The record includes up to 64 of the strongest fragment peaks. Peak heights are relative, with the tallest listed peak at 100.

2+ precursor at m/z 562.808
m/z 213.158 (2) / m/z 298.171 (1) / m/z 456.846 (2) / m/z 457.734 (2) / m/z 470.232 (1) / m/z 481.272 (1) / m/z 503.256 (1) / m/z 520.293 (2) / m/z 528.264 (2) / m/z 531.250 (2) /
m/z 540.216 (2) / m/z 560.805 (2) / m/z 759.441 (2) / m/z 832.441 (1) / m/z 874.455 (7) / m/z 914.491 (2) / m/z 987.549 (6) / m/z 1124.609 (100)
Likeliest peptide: HIDQLK[hydroxyisobutyryl]ER
Probability: 0.40
Not ruled out: something unlisted (confidence 0.60)
Annotated peaks: 759.441 [y5], 874.455 [y6], 987.549 [y7], 1124.609 [prec]

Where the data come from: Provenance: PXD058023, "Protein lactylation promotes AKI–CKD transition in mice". Species sampled: Mus musculus. Experimental condition: material: kidney. Proteins were subjected to digestion with trypsin. The mass spectrometer was timsTOF Pro. Peaks come from MaxQuant's processed lists, in which most multiply charged fragments are given as 1+.